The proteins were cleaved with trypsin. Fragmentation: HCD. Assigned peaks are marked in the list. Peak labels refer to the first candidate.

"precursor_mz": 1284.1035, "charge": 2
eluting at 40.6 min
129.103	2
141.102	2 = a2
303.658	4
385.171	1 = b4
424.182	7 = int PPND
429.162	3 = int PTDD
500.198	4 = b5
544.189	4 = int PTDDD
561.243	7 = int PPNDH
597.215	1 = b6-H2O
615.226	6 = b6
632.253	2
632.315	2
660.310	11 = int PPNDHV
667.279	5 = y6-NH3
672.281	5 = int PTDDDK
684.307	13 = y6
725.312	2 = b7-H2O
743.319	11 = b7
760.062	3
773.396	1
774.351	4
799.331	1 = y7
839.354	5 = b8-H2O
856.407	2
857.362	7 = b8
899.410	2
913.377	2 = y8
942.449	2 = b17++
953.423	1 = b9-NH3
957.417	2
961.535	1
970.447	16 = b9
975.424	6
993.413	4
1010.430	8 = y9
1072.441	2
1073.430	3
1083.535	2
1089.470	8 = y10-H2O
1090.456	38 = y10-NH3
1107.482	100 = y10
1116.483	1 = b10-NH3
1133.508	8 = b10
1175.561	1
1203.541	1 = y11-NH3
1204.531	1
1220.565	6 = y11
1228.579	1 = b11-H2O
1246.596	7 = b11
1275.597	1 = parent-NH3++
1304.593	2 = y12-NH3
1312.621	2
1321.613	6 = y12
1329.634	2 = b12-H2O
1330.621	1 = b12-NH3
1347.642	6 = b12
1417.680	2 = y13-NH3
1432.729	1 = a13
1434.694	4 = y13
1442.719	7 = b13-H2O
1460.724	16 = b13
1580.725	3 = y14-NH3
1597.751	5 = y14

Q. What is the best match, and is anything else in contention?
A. APTDDDKNIYLTLPPNDHVNSNN
Confidence: 0.99